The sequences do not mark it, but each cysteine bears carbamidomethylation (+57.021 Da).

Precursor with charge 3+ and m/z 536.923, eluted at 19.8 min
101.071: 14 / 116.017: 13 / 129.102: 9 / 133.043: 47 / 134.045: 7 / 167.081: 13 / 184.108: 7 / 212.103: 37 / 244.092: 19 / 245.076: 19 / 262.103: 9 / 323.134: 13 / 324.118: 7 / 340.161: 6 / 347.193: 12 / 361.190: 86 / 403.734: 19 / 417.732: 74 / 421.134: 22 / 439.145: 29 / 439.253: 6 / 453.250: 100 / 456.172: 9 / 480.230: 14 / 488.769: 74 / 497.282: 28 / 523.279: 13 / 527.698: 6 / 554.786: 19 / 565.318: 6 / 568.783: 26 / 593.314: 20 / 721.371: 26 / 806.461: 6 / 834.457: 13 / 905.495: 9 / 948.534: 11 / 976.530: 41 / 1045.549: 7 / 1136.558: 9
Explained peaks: 101.071 immonium Q; 133.043 immonium C(cam); 134.045 y1; 184.108 internal PN-CO; 212.103 internal PN; 244.092 y2-H2O; 245.076 y2-NH3; 262.103 y2; 340.161 internal PNQ; 361.190 b6^2; 417.732 b7^2; 453.250 b8^2; 456.172 y4-NH3; 480.230 b4; 488.769 b9^2; 565.318 a5; 568.783 b10^2; 593.314 b5; 721.371 b6; 806.461 a7; 834.457 b7; 905.495 b8; 948.534 a9; 976.530 b9; 1136.558 b10
Best hit: ERGHLQIAACPNQD - 99%
Mods: only the fixed ones
Matched intensity: 76%
Protein's organism: Homo sapiens
Neutral mass: 1607.747 Da
Residues whose order the peaks leave open: E1-H4, P11-N12

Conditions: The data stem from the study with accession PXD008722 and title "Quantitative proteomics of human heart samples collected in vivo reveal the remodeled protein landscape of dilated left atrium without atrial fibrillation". The biological source of the sample is Homo sapiens. Digest: trypsin. Spectra were acquired by HCD fragmentation; the instrument was Q Exactive.